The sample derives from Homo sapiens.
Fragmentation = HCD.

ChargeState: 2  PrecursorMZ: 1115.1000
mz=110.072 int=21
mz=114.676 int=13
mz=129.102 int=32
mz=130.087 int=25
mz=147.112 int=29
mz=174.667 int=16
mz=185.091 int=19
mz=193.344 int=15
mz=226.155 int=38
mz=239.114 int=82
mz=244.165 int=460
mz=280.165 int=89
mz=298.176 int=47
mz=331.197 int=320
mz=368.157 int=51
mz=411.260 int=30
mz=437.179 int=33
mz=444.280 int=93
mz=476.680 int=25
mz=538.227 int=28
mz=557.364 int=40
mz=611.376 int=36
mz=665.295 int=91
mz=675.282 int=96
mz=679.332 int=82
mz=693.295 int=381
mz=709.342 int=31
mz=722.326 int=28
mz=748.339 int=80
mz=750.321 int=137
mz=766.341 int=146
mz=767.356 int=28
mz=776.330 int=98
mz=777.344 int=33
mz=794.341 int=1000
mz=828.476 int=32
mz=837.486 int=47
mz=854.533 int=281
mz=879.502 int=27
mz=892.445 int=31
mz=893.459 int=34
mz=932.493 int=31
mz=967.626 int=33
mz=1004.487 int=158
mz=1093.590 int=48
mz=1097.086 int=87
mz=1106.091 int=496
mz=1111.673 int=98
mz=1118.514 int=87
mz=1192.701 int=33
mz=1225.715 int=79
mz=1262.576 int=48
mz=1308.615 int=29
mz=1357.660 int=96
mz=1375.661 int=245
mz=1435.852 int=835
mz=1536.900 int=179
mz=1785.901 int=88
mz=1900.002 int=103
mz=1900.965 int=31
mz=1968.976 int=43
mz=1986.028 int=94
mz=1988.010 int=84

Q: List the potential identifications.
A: {"(pyro)-QAQGSTHTPINGSLPSLLLSPK": 0.99}

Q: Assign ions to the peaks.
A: immonium H (110.07), y_1-18 (129.10), y_1-17 (130.09), y_1 (147.11), internal PS (185.09), y_2-18 (226.16), internal TH (239.11), y_2 (244.17), internal SLP-18 (280.17), internal SLP (298.18), y_3 (331.20), b_4 (368.16), internal LPSL (411.26), b_5-18 (437.18), y_4 (444.28), b_6-18 (538.23), y_5 (557.36), internal PSLLLS (611.38), b_7-18 (675.28), b_14-18^2 (679.33), b_7 (693.30), b_8-18 (776.33), b_8 (794.34), y_16-18^2 (828.48), y_16^2 (837.49), y_8 (854.53), b_18^2 (893.46), y_9 (967.63), b_10 (1004.49), parent-18^2 (1106.09), y_11 (1111.67), b_11 (1118.51), y_12 (1225.72), b_13 (1262.58), b_14-18 (1357.66), b_14 (1375.66), y_14 (1435.85), y_15 (1536.90), b_18 (1785.90), b_20 (1986.03)